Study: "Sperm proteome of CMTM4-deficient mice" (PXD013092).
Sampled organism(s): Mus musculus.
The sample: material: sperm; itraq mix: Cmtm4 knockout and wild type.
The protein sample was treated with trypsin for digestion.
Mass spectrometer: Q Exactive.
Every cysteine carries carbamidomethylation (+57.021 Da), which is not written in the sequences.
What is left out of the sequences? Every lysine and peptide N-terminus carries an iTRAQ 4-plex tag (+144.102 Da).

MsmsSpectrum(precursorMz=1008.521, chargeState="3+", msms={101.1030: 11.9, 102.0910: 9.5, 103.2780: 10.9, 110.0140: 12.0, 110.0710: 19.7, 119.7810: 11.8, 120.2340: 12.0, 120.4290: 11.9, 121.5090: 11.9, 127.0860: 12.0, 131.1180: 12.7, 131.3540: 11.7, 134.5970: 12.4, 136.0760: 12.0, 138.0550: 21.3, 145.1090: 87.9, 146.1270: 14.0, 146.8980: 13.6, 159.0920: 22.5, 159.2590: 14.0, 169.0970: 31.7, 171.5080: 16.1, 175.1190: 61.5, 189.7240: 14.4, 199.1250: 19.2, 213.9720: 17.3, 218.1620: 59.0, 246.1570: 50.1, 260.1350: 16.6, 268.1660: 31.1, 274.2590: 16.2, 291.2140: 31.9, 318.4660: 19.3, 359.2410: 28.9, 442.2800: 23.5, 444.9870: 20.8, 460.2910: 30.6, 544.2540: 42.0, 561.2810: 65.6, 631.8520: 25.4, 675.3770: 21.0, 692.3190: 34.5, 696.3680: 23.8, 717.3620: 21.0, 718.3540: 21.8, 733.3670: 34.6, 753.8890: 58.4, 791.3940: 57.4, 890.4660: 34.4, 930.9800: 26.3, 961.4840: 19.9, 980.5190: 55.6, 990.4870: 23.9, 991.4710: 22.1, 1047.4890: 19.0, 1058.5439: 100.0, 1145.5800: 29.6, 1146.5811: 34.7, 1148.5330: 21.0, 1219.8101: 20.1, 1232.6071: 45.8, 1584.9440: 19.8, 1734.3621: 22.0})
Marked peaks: 175.1190 = y1 +R, 561.2810 = y5, 692.3190 = y6 +M, 791.3940 = y7 +V, 890.4660 = y8 +V, 961.4840 = y9 +A, 1058.5439 = y10 +P, 1145.5800 = y11 +S, 1232.6071 = y12 +S, 246.1570 = b1 +T, 359.2410 = b2 +I, 460.2910 = b3 +T, 675.3770 = b5 +SQ, 631.8520 = b8(2+) +WKE, 696.3680 = b9(2+) +E, 753.8890 = b10(2+) +D, 544.2540 = y5-17, 442.2800 = b3-18, 930.9800 = b14-18(2+), 218.1620 = a1, 169.0970 = internal PA, 268.1660 = internal PAV, 159.0920 = imm W, 145.1090 = cleaved tag, 1146.5811 = y11 13C
Likeliest peptide: TITSQWKEEDATLSSPAVVMPTMGR (0.99)
Modified residues: only the fixed ones; Chemical formula: C125[13C]6H215N33[15N]2O42S2; Monoisotopic mass: 3022.5347 Da; Bonds covered: 16 of 24; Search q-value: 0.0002; Residues whose order the peaks leave open: S4-Q5, W6-E8, A11-L13, P21-G24